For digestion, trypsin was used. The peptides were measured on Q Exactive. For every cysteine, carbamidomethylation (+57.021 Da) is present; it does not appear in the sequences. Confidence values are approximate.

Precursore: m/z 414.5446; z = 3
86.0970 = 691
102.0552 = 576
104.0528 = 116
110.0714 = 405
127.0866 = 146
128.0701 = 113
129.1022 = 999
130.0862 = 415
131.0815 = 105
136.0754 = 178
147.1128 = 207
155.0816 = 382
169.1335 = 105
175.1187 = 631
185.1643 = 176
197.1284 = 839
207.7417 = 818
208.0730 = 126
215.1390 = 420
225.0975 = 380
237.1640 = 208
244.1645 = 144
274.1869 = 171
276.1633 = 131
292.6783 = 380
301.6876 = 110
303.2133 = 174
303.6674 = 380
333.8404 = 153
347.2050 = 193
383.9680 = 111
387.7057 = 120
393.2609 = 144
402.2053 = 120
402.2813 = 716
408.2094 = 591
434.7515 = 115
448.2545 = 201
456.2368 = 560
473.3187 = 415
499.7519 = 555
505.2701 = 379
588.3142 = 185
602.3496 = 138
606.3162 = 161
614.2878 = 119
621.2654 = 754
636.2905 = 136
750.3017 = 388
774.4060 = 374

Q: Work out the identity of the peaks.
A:
imm. Y: 136.0754
y1: 175.1187
y2: 276.1633
y6²⁺: 303.6674
y3: 347.2050
y4: 448.2545
y5: 505.2701
y6-H2O: 588.3142
y6: 606.3162
b6: 636.2905

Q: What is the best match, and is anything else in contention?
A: KAYDSATGTATR [almost certain]

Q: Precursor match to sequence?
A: With a calculated m/z of 414.5422, the error comes to +5.8 ppm.

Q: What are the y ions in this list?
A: y1, y2, y3, y4, y5 and y6.

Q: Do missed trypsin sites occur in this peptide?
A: 1, after K1.